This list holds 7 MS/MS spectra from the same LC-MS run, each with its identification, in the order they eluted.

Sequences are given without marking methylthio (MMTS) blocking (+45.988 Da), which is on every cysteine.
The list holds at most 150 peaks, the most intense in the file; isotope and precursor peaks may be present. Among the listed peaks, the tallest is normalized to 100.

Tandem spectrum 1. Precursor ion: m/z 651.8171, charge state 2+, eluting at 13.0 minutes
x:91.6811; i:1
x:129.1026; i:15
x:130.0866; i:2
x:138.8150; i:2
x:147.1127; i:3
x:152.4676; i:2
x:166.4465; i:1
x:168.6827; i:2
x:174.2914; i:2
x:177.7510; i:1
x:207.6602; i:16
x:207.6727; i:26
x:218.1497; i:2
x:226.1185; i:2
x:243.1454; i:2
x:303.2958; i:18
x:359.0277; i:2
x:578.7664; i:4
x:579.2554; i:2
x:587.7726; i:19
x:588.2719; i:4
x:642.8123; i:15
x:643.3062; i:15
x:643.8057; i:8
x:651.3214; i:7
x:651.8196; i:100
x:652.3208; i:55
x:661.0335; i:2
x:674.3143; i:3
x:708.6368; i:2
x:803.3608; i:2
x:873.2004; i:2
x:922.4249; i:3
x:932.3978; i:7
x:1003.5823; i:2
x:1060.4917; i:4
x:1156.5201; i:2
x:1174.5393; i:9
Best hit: KNKEEAAEYAK with a sodium ion in place of a proton (+21.982 Da) (unlocalised) (0.90)
Fragment assignments: y1-H2O at 129.1026, y1-NH3 at 130.0866, y1 at 147.1127, y2 at 218.1497, b2-NH3 at 226.1185, b2 at 243.1454, b10++ at 578.7664, y10-NH3++ at 579.2554, y10++ at 587.7726, y10++ isotope at 588.2719, precursor-H2O++ at 642.8123, precursor-NH3++ at 643.3062, precursor-NH3++ isotope at 643.8057, precursor++ at 651.8196, precursor++ isotope at 652.3208, y6 at 674.3143, y7 at 803.3608, b8 at 922.4249, y8 at 932.3978, y9 at 1060.4917, b10 at 1156.5201, y10 at 1174.5393

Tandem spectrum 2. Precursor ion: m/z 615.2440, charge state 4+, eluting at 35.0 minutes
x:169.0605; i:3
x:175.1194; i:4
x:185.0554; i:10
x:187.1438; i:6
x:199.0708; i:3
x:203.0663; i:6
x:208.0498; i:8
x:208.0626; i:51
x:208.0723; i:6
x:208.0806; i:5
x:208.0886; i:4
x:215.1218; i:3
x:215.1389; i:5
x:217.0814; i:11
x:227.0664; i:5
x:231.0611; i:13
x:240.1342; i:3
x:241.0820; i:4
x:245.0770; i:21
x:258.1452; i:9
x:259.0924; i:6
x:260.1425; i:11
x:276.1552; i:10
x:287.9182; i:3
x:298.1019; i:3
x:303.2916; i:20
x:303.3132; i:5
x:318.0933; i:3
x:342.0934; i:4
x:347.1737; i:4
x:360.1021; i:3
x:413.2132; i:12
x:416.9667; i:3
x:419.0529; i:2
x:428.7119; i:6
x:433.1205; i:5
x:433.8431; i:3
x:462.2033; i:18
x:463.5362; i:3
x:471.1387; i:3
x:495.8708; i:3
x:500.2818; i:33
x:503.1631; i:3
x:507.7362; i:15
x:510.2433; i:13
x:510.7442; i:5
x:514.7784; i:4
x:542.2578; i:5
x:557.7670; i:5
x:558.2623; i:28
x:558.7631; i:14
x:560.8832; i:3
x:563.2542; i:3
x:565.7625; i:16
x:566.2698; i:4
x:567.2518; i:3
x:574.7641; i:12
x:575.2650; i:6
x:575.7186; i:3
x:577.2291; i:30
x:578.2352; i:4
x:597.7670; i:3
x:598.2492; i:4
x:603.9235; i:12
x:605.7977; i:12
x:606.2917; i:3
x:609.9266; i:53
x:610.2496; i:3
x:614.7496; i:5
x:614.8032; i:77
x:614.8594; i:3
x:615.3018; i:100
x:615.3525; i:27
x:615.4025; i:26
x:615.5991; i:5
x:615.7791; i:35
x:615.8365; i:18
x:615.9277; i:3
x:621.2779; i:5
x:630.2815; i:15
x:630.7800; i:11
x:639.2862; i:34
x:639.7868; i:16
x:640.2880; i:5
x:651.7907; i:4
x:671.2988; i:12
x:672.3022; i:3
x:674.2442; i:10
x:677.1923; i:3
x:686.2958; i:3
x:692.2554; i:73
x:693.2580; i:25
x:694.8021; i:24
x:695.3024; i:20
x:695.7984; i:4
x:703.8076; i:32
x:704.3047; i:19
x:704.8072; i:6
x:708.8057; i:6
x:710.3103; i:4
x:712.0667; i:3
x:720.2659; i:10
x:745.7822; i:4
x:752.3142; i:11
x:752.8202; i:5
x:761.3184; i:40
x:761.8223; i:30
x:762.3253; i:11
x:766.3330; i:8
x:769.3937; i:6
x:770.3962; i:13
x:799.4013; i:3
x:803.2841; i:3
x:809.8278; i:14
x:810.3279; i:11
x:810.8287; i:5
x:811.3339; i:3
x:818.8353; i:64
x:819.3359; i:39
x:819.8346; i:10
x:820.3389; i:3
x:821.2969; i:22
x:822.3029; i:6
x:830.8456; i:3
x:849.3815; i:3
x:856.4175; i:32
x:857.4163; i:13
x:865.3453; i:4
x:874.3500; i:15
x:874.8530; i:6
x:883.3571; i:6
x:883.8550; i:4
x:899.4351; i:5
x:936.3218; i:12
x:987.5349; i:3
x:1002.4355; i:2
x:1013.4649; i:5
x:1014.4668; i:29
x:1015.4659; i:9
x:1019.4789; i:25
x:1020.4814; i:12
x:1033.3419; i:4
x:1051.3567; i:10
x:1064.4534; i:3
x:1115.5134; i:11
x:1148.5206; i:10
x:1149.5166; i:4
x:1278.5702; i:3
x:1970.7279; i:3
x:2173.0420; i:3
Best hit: KMSDDDEDDEEEYGKEEHEK picked at isotope +1 (0.99)
Fragment assignments: int. SD-H2O at 185.0554, int. SD at 203.0663, int. DE-CO at 217.0814, int. DE-H2O at 227.0664, int. DD at 231.0611, int. EE-H2O at 241.0820, int. DE at 245.0770, y2-H2O at 258.1452, int. EE at 259.0924, b2 at 260.1425, y2 at 276.1552, int. SDD at 318.0933, int. DDE-H2O at 342.0934, b3 at 347.1737, int. DDE at 360.1021, y3 at 413.2132, y7++ at 428.7119, int. SDDD at 433.1205, b4 at 462.2033, int. DEEE at 503.1631, y8++ at 510.2433, y8++ isotope at 510.7442, y4 at 542.2578, y9-H2O++ at 565.7625, y9++ at 574.7641, y9++ isotope at 575.2650, b5 at 577.2291, b5 isotope at 578.2352, y10-H2O++ at 630.2815, y10-H2O++ isotope at 630.7800, y10++ at 639.2862, y10++ isotope at 639.7868, y10++ 2nd isotope at 640.2880, y5 at 671.2988, y5 isotope at 672.3022, b6-H2O at 674.2442, b6 at 692.2554, b6 isotope at 693.2580, y11-H2O++ at 694.8021, y11-H2O++ isotope at 695.3024, y11-H2O++ 2nd isotope at 695.7984, y11++ at 703.8076, y11++ isotope at 704.3047, y11++ 2nd isotope at 704.8072, y12-H2O++ at 752.3142, y12-H2O++ isotope at 752.8202, y12++ at 761.3184, y12++ isotope at 761.8223, y12++ 2nd isotope at 762.3253, y6 at 799.4013, b7-H2O at 803.2841, y13-H2O++ at 809.8278, y13-H2O++ isotope at 810.3279, y13-H2O++ 2nd isotope at 810.8287, y13-H2O++ 3rd isotope at 811.3339, y13++ at 818.8353, y13++ isotope at 819.3359, y13++ 2nd isotope at 819.8346, y13++ 3rd isotope at 820.3389, b7 at 821.2969, b7 isotope at 822.3029, y7 at 856.4175, y7 isotope at 857.4163, y14-H2O++ at 874.3500, y14-H2O++ isotope at 874.8530, y14++ at 883.3571, y14++ isotope at 883.8550, b8 at 936.3218, y8 at 1019.4789, y8 isotope at 1020.4814, b9-H2O at 1033.3419, b9 at 1051.3567, y9 at 1148.5206, y9 isotope at 1149.5166

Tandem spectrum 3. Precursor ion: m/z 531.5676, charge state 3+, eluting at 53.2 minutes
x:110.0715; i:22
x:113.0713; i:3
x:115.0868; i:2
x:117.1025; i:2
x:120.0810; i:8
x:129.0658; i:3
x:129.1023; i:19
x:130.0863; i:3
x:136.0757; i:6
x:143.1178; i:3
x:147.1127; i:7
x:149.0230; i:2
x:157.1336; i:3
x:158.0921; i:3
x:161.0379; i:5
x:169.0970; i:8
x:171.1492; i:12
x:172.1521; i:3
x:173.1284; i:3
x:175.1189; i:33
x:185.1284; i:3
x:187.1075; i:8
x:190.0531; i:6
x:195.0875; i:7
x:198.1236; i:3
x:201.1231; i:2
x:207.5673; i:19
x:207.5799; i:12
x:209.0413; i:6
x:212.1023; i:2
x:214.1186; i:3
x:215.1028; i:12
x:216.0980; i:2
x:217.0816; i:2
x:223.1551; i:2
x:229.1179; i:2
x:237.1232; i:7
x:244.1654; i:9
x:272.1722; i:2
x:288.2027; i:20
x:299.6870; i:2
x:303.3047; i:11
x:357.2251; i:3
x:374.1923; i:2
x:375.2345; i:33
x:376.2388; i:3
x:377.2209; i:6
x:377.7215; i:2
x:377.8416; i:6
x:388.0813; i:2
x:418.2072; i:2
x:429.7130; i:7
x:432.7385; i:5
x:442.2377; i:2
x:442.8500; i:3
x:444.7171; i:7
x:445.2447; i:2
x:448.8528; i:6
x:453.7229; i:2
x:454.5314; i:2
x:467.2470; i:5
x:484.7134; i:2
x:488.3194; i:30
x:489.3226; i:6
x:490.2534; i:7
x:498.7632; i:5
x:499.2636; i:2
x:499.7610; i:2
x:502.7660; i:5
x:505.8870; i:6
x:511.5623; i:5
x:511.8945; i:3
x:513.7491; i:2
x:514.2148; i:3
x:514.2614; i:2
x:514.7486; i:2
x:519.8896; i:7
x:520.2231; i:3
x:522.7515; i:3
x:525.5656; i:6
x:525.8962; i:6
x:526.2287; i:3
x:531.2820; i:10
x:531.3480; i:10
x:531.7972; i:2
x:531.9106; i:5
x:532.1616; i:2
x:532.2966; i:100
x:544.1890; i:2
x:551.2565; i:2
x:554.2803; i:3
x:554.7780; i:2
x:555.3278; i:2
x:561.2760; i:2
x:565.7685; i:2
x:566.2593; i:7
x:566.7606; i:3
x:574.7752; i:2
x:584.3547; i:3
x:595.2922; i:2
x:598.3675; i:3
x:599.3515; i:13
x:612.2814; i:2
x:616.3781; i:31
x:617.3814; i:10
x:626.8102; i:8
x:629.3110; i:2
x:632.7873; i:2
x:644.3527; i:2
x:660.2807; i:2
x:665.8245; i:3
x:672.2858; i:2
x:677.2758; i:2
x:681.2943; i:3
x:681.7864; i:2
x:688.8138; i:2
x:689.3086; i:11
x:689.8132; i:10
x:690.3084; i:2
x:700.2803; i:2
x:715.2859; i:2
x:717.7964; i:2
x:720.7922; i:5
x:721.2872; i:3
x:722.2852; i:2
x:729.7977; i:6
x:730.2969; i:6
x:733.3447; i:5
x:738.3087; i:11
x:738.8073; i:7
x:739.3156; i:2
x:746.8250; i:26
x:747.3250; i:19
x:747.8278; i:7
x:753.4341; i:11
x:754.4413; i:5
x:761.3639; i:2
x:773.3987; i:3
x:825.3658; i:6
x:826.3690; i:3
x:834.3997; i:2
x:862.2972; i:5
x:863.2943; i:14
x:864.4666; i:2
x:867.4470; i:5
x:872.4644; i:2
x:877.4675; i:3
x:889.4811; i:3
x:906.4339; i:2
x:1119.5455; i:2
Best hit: VDNDENEHQLSLR with an aluminium ion in place of three protons (+23.958 Da) (unlocalised) (0.90)
Fragment assignments: imm(H) at 110.0715, y1-NH3 at 158.0921, int. LS-CO at 173.1284, y1 at 175.1189, a2 at 187.1075, int. LS at 201.1231, b2 at 215.1028, y2 at 288.2027, y5-H2O++ at 299.6870, y3-H2O at 357.2251, y3 at 375.2345, y3 isotope at 376.2388, y6++ at 377.2209, y6++ isotope at 377.7215, y7-H2O++ at 444.7171, y7++ at 453.7229, y4 at 488.3194, y4 isotope at 489.3226, precursor-H2O+++ at 525.5656, precursor-NH3+++ at 525.8962, precursor-NH3+++ isotope at 526.2287, b9-H2O++ at 544.1890, y9-H2O++ at 566.2593, y9-H2O++ isotope at 566.7606, y5-H2O at 598.3675, y5-NH3 at 599.3515, y5 at 616.3781, y5 isotope at 617.3814, y12-H2O++ at 738.3087, y12-H2O++ isotope at 738.8073, y12-H2O++ 2nd isotope at 739.3156, y6 at 753.4341, y6 isotope at 754.4413, y7 at 906.4339

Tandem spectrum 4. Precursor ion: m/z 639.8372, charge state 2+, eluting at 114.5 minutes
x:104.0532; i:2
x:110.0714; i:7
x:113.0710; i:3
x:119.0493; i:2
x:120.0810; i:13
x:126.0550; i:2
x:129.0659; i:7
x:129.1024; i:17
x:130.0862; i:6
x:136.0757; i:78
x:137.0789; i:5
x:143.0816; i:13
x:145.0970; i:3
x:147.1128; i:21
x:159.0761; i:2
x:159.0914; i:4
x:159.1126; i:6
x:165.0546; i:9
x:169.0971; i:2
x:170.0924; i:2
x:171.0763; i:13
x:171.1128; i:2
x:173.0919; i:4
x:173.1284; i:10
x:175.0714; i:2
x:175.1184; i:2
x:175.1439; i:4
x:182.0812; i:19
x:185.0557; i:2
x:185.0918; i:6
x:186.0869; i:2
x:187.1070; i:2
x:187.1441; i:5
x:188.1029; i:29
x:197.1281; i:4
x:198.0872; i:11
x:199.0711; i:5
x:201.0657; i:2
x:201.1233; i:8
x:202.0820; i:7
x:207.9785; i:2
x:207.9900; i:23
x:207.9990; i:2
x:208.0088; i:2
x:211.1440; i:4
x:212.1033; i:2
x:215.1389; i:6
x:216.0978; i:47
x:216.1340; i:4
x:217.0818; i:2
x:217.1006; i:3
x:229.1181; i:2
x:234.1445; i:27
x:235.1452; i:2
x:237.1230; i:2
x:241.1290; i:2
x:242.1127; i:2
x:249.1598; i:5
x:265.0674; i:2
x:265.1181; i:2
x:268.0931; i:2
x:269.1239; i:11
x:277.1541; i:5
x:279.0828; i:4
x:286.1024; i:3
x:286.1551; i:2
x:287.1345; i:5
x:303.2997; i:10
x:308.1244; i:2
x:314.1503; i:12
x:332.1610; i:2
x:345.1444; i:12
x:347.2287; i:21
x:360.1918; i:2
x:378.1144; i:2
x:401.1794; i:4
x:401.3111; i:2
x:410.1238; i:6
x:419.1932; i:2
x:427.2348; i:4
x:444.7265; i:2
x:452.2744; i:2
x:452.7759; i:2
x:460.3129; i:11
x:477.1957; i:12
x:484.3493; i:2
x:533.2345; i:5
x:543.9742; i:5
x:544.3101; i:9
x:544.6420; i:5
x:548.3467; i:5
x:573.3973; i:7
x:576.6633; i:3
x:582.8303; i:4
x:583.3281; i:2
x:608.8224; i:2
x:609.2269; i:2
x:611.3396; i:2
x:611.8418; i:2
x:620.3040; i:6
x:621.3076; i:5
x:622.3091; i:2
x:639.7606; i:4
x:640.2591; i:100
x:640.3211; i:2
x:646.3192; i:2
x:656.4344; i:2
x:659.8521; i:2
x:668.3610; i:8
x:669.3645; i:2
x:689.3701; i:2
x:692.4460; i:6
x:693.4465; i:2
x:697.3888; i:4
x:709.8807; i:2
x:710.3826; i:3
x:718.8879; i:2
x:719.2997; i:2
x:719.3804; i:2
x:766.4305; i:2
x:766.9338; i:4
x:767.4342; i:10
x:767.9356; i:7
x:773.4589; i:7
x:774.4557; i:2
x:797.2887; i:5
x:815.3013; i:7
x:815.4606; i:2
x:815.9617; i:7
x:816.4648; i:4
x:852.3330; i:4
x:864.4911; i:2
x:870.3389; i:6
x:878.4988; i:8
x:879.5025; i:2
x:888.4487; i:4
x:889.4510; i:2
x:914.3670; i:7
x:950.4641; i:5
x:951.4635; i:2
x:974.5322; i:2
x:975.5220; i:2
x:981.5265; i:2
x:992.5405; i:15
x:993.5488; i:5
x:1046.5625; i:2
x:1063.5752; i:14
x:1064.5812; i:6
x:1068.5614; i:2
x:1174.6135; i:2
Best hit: NTANSW(+31.99)LIISK (0.90)
Fragment assignments: y1-H2O at 129.1024, y1-NH3 at 130.0862, y1 at 147.1128, imm(W) at 159.0914, a2 at 188.1029, b2-H2O at 198.0872, b2-NH3 at 199.0711, b2 at 216.0978, y2-H2O at 216.1340, b2 isotope at 217.1006, y2 at 234.1445, y2 isotope at 235.1452, b3-H2O at 269.1239, b3 at 287.1345, y3 at 347.2287, b4 at 401.1794, int. SW(+31.99)L at 419.1932, y4 at 460.3129, int. NSW(+31.99)L at 533.2345, y5 at 573.3973, y6-H2O at 773.4589, y6-H2O isotope at 774.4557, y7 at 878.4988, y7 isotope at 879.5025, y8-H2O at 974.5322, y8-NH3 at 975.5220, y8 at 992.5405, y8 isotope at 993.5488, y9 at 1063.5752, y9 isotope at 1064.5812

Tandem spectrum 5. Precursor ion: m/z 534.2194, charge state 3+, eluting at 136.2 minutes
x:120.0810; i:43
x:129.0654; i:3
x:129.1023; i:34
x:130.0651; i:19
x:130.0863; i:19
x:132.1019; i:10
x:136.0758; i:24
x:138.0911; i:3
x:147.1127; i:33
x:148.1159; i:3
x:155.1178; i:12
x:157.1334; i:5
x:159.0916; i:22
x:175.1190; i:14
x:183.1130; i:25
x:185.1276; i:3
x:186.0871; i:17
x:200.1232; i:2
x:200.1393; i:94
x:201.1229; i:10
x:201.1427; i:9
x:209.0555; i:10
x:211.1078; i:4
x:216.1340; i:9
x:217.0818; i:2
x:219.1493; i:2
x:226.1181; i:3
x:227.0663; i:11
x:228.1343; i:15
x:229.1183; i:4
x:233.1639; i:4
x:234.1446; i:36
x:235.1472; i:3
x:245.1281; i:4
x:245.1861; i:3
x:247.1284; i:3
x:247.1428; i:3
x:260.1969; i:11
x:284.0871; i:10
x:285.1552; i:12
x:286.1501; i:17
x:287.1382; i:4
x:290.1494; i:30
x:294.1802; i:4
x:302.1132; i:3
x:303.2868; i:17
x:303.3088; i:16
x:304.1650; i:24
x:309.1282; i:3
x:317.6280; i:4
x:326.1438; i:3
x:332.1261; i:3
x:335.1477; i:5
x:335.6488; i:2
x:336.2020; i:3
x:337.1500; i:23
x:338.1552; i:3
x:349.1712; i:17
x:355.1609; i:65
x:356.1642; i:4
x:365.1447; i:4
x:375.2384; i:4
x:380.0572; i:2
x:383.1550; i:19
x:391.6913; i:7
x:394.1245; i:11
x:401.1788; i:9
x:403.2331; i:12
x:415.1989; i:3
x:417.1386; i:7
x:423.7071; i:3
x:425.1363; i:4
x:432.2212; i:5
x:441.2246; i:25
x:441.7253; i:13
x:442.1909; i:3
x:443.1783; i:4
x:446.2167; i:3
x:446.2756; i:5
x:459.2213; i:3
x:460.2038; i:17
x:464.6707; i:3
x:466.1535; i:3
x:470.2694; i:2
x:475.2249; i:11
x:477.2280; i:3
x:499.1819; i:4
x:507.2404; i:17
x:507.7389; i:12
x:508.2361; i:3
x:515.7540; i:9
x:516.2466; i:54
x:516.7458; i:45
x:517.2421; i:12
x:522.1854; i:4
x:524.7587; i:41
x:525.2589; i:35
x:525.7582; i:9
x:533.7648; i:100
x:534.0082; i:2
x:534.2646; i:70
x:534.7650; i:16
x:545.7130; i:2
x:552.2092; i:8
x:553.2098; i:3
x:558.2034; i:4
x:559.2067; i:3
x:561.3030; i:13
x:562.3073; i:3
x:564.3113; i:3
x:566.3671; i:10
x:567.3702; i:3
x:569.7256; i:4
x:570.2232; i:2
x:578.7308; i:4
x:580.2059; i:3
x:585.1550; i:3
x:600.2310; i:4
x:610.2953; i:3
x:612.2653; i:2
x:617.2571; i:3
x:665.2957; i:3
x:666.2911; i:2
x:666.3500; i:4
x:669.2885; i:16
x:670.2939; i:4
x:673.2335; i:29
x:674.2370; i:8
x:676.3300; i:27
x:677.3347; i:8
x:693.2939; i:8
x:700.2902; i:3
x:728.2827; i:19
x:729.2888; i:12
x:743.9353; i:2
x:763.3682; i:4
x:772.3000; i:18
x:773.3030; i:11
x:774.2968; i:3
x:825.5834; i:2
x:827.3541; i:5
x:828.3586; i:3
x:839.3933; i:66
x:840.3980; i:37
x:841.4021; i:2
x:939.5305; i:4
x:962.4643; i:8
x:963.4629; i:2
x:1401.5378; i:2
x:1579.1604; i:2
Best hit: VVHCDQVVDDCFK picked at isotope +2 (0.90)
Fragment assignments: imm(F) at 120.0810, y1-H2O at 129.1023, y1-NH3 at 130.0863, y1 at 147.1127, y1 isotope at 148.1159, y2 at 294.1802, b3 at 336.2020, y3 at 443.1783, y4 at 558.2034, y4 isotope at 559.2067, b5 at 600.2310, y5 at 673.2335, y5 isotope at 674.2370, a6 at 700.2902, b6 at 728.2827, b6 isotope at 729.2888, y6 at 772.3000, y6 isotope at 773.3030, b7 at 827.3541, b7 isotope at 828.3586

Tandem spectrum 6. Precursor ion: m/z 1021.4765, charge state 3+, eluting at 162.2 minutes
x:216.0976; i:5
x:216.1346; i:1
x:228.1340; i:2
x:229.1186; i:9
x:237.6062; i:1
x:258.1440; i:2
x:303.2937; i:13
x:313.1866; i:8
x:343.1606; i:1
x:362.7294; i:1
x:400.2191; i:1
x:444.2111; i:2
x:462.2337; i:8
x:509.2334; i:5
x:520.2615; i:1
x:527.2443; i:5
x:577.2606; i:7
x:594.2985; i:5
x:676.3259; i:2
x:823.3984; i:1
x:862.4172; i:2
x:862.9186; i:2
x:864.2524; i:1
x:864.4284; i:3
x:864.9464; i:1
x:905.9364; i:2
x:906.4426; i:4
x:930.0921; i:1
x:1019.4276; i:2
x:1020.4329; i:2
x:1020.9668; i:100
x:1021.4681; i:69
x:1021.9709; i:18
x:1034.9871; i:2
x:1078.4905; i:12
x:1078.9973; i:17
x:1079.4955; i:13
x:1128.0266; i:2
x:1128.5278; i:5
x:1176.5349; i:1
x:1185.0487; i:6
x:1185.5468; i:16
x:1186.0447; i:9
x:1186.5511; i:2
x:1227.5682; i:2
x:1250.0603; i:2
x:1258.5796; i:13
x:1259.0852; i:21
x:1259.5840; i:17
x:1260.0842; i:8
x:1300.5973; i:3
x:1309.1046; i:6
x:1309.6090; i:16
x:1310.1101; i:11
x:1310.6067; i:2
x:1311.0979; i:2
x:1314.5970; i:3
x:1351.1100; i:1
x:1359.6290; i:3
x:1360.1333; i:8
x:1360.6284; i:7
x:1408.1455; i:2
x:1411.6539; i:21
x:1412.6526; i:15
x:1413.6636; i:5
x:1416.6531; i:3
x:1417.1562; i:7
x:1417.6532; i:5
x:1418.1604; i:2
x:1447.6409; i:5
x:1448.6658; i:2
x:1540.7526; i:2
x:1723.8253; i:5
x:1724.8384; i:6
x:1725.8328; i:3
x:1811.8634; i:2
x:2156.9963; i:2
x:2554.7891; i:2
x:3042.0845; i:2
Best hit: DLNTTFNVSEESPSKPSFQEFVDWEK picked at isotope +2 (0.99)
Fragment assignments: int. NT at 216.0976, int. SK at 216.1346, int. LN at 228.1340, b2 at 229.1186, y2-H2O at 258.1440, int. PSK at 313.1866, b3 at 343.1606, int. SPSK at 400.2191, b4 at 444.2111, y3 at 462.2337, b5-H2O at 527.2443, y4 at 577.2606, y5 at 676.3259, y6 at 823.3984, y14++ at 862.4172, y14++ isotope at 862.9186, y15++ at 905.9364, y15++ isotope at 906.4426, y17++ at 1034.9871, y18++ at 1078.4905, y18++ isotope at 1078.9973, y18++ 2nd isotope at 1079.4955, y19++ at 1128.0266, y19++ isotope at 1128.5278, y20-NH3++ at 1176.5349, y20++ at 1185.0487, y20++ isotope at 1185.5468, y20++ 2nd isotope at 1186.0447, y20++ 3rd isotope at 1186.5511, y9 at 1227.5682, y21-NH3++ at 1250.0603, y21++ at 1258.5796, y21++ isotope at 1259.0852, y21++ 2nd isotope at 1259.5840, y21++ 3rd isotope at 1260.0842, y22-NH3++ at 1300.5973, y22++ at 1309.1046, y22++ isotope at 1309.6090, y22++ 2nd isotope at 1310.1101, y22++ 3rd isotope at 1310.6067, y10 at 1314.5970, y23-NH3++ at 1351.1100, y23++ at 1359.6290, y23++ isotope at 1360.1333, y23++ 2nd isotope at 1360.6284, y24-NH3++ at 1408.1455, y11 at 1411.6539, y11 isotope at 1412.6526, y11 2nd isotope at 1413.6636, y24++ at 1416.6531, y24++ isotope at 1417.1562, y24++ 2nd isotope at 1417.6532, y24++ 3rd isotope at 1418.1604, y14 at 1723.8253, y14 isotope at 1724.8384, y14 2nd isotope at 1725.8328

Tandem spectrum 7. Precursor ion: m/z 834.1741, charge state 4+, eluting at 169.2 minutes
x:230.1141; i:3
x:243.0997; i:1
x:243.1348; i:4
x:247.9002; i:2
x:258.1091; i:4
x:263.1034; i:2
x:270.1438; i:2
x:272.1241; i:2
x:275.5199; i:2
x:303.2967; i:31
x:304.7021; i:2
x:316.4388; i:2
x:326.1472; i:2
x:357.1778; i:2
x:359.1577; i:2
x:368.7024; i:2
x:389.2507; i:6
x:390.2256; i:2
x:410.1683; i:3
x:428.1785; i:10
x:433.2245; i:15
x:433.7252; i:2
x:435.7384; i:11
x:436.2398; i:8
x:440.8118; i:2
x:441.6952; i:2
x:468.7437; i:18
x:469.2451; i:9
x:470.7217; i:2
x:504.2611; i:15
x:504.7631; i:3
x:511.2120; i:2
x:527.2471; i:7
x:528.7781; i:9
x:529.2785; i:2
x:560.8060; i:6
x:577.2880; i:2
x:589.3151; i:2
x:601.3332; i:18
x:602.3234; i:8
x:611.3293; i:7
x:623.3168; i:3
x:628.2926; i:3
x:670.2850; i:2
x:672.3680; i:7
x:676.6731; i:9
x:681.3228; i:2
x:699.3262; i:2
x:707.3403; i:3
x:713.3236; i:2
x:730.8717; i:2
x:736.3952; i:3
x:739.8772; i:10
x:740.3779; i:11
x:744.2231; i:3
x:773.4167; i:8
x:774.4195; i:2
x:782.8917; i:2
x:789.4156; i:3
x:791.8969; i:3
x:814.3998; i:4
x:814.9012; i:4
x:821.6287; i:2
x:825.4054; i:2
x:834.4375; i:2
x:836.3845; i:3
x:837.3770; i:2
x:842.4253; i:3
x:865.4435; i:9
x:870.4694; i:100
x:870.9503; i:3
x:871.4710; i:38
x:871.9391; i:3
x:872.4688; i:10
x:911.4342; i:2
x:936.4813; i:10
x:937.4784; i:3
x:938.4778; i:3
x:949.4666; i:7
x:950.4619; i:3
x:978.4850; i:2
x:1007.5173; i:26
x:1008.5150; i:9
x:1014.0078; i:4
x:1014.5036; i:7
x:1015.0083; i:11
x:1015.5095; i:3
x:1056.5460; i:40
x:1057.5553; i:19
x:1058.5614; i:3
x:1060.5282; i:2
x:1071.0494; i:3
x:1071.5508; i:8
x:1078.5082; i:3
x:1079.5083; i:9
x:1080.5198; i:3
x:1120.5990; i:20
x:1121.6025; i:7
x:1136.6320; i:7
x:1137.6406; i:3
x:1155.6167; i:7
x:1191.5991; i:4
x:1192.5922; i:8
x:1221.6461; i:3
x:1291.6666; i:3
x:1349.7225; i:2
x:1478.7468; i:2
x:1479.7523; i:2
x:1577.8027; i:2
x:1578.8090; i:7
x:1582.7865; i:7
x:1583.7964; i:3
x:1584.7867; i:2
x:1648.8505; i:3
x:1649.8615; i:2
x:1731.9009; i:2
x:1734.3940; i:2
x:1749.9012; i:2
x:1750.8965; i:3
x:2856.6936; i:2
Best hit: HSTPSLLEAALTQEVATPDSQVWPTAPDITR picked at isotope +2 (0.99)
Fragment assignments: int. TQ at 230.1141, int. LE at 243.1348, int. QE at 258.1091, int. ATP at 270.1438, int. EAA at 272.1241, b3 at 326.1472, int. QEV at 357.1778, int. TQE at 359.1577, b7++ at 368.7024, y3 at 389.2507, int. PDSQ at 428.1785, b8++ at 433.2245, b8++ isotope at 433.7252, y8++ at 435.7384, y8++ isotope at 436.2398, b9++ at 468.7437, b9++ isotope at 469.2451, b10++ at 504.2611, b10++ isotope at 504.7631, int. PDSQV at 527.2471, y9++ at 528.7781, y9++ isotope at 529.2785, b11++ at 560.8060, y5 at 601.3332, b12-H2O++ at 602.3234, b12++ at 611.3293, b6 at 623.3168, y6 at 672.3680, int. PDSQVW at 713.3236, b14-H2O++ at 730.8717, b7 at 736.3952, b14++ at 739.8772, b14++ isotope at 740.3779, y7 at 773.4167, y7 isotope at 774.4195, y14-H2O++ at 782.8917, b15++ at 789.4156, y14++ at 791.8969, y15++ at 842.4253, b8 at 865.4435, y8 at 870.4694, y8 isotope at 871.4710, y8 2nd isotope at 872.4688, b9 at 936.4813, b9 isotope at 937.4784, b9 2nd isotope at 938.4778, b10 at 1007.5173, b10 isotope at 1008.5150, y9 at 1056.5460, y9 isotope at 1057.5553, y9 2nd isotope at 1058.5614, b11 at 1120.5990, b11 isotope at 1121.6025, y10 at 1155.6167, b12 at 1221.6461, b13 at 1349.7225, b14 at 1478.7468, b14 isotope at 1479.7523, b15 at 1577.8027, b15 isotope at 1578.8090, y14 at 1582.7865, y14 isotope at 1583.7964, y14 2nd isotope at 1584.7867, b16 at 1648.8505, b16 isotope at 1649.8615, b17-H2O at 1731.9009, b17 at 1749.9012, b17 isotope at 1750.8965

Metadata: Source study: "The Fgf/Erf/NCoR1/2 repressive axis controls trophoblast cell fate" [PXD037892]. The sample derives from Mus musculus. Conditions of this sample: strain: TSGFP trophoblast stem cell line; material: trophoblast stem cells; genotype: Tbl1x-3xFlag overexpression; treatment: PD0325901; dose: 3 µM; extract: anti-FLAG co-immunoprecipitation of nuclear extract, on-bead digest; method: Q Exactive HF. The protein sample was treated with trypsin for digestion. Which fragmentation method? HCD.